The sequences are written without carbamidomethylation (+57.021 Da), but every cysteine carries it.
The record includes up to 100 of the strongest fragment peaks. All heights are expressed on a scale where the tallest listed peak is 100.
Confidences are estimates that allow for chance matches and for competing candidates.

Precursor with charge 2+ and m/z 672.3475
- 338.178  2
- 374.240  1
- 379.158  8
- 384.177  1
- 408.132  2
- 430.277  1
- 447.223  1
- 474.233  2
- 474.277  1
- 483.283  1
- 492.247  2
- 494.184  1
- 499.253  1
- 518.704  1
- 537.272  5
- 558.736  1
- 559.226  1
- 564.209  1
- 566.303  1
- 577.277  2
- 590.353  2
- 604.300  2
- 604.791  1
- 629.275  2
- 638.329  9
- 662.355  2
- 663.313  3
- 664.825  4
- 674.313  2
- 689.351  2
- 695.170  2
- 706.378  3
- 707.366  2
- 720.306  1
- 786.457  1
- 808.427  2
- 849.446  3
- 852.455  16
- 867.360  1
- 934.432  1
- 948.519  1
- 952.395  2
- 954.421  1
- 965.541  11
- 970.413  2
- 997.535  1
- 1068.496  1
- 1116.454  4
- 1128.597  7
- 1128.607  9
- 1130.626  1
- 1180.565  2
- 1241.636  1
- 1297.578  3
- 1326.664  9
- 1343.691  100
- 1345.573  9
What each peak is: y2 = 338.178, y4 = 537.272, y5 = 638.329, y6 = 852.455, y7 = 965.541, y7++ = 483.283, y8 = 1128.607, b3 = 379.158, b4 = 492.247, b5 = 706.378, y7-NH3 = 948.519, y7-H2O++ = 474.277, b4-H2O = 474.233, b5-NH3 = 689.351, prec = 1343.691
Proposed peptide: TNYLK(hib)TQAYR [90%]
Modifications: hydroxyisobutyrylation on K5 | Theoretical neutral mass: 1342.6881 Da | Explained intensity: 65% | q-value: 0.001 | From protein: Mitochondrial amidoxime reducing component 2 (Mtarc2, Q922Q1) | Protein's organism: Mus musculus | Specificity: one end was not made by the enzyme | Residues whose order the peaks leave open: T1-N2, Q7-A8, Y9-R10

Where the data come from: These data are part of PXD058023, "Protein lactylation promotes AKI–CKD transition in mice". Derived from Mus musculus. Experimental condition: material: kidney. Digestion enzyme: trypsin. Acquisition instrument: timsTOF Pro. Fragment peaks have been charge-reduced to 1+ wherever their charge could be determined.